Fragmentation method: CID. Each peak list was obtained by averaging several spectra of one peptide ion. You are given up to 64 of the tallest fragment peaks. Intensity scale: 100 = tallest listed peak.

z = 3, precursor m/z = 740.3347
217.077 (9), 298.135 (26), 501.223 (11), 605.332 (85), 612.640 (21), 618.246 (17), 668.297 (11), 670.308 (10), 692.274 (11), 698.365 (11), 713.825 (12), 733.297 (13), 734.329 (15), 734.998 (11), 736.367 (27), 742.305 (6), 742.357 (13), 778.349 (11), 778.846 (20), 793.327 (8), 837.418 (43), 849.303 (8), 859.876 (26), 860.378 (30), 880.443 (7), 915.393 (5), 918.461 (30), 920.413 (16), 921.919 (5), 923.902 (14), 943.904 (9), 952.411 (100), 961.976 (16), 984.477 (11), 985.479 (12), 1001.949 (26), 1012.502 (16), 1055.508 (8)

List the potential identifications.
DTVGQYESHM[Oxidation]AFTMPGLYR
Est. probability: 99%

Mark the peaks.
217.077 = b2, 298.135 = b3-H2O, 501.223 = b5, 605.332 = y5, 618.246 = b11^2+, 668.297 = y17^3+, 670.308 = y11^2+, 713.825 = y12^2+, 733.297 = b13-H2O^2+, 734.329 = precursor-H2O^3+, 736.367 = y6, 742.305 = b13^2+, 778.349 = y13^2+, 778.846 = y13^2+ M+1, 793.327 = b7, 837.418 = y7, 859.876 = y14^2+, 860.378 = y14^2+ M+1, 915.393 = y15-NH3^2+, 920.413 = y16-CH4SO^2+, 923.902 = y15^2+, 943.904 = y16-NH3^2+, 952.411 = y16^2+, 984.477 = y8, 985.479 = y8 M+1, 1001.949 = y17^2+, 1055.508 = y9